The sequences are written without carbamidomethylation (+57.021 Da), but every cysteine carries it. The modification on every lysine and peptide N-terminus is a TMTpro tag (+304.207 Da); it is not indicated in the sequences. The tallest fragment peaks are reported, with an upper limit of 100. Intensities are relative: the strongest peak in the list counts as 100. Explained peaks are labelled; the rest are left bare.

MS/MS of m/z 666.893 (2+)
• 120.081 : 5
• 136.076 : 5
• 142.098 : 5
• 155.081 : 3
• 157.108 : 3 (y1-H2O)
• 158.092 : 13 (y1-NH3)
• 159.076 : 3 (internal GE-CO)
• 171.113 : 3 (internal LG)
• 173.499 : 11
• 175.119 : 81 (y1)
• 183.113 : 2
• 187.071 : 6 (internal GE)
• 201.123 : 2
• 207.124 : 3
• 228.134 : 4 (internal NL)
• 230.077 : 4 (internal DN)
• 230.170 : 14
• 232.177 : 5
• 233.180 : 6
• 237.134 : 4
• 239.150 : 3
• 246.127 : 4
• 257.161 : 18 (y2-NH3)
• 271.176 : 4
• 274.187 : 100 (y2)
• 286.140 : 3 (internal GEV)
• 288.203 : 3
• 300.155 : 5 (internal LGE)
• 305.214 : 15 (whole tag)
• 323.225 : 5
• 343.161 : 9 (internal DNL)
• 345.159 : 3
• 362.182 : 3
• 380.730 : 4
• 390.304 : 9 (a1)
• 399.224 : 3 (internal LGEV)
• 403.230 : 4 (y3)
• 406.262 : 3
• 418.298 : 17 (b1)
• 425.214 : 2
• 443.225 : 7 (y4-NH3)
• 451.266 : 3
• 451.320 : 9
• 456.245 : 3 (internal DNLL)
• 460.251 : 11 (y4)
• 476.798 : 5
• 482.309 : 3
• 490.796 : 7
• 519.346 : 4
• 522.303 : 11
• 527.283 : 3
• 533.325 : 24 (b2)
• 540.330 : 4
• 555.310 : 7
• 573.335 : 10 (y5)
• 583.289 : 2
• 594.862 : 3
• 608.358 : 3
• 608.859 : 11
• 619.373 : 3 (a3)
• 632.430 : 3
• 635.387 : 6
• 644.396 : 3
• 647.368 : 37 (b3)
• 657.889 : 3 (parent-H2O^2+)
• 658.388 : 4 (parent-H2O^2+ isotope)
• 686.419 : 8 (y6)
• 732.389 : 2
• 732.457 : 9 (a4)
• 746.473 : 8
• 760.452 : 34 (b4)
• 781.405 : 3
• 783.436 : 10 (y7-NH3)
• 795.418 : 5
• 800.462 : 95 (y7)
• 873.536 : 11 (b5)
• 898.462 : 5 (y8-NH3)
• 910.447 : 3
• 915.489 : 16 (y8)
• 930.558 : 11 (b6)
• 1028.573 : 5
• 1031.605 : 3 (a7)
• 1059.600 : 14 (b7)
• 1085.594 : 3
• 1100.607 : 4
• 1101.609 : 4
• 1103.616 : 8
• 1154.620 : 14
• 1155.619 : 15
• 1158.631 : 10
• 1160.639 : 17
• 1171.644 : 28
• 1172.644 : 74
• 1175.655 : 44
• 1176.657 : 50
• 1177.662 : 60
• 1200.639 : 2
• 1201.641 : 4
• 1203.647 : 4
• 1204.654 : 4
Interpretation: LDNLLGEVR (near certain)
Formula: C52[13C]7H102N14[15N]2O18 | Bond coverage: 8 of 8 | Source protein: Microtubule-actin cross-linking factor 1 (Macf1, D3ZHV2) | Position in protein: 4673-4681

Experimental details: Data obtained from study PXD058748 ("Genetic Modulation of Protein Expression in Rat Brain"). Sample species: Rattus norvegicus. Sample details: material: whole brain. For digestion, trypsin was used. Instrument = Orbitrap Fusion; fragmentation = HCD.